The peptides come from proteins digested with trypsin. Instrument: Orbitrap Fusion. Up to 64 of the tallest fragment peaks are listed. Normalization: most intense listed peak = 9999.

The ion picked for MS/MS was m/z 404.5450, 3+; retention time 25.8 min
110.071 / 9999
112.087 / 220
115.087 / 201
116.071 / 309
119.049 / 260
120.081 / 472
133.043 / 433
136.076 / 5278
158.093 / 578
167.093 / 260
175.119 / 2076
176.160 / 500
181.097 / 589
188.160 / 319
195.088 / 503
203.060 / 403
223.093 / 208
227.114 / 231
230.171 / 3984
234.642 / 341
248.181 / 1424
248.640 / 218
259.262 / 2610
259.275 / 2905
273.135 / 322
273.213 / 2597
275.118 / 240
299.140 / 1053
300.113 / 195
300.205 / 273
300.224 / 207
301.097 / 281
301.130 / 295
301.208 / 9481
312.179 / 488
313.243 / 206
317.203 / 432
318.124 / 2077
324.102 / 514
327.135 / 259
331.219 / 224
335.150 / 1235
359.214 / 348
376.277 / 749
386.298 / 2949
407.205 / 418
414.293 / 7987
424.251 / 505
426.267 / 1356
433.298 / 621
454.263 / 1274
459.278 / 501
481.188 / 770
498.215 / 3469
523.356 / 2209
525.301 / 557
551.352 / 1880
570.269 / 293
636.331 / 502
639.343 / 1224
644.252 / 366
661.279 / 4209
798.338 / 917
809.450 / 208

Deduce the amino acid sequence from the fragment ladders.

Neutral mass 1210.613 Da (precursor m/z 404.5450, 3+).

y series (read from the C-terminus; start 19.018, water plus a proton):
y1 175.119: +156.101 = R
y2 335.150: +160.031 = C(+57.02)
y3 498.215: +163.065 = Y
y4 661.279: +163.064 = Y
y5 798.338: +137.059 = H
MH+ minus the last y ion: 413.28 = a gap consistent with A + L/I, after taking off the terminal +229.16

Reading the b ions from the N-terminus, with a proton (1.007) as the start:
b1 301.208: +300.201 = A with the terminal +229.16
b2 414.293: +113.085 = L/I
b3 551.352: +137.059 = H

The match is the peptide [TMT6plex]-ALHYYC[Carbamidomethyl]R. Its calculated mass is 1210.612 Da. These steps cannot tell L from I.

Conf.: 99%
Fragment ions: 110.071 (imm. H); 112.087 (imm. R-NH3); 133.043 (imm. C(cam)); 136.076 (imm. Y); 158.093 (y1-NH3); 175.119 (y1); 230.171 (cleaved tag); 273.135 (int. HY-CO); 273.213 (a1); 299.140 (int. YY-CO); 301.130 (int. HY); 301.208 (b1); 318.124 (y2-NH3); 324.102 (int. YC[Carbamidomethyl]); 327.135 (int. YY); 335.150 (y2); 386.298 (a2); 414.293 (b2); 481.188 (y3-NH3); 498.215 (y3); 523.356 (a3); 551.352 (b3); 644.252 (y4-NH3); 661.279 (y4); 798.338 (y5)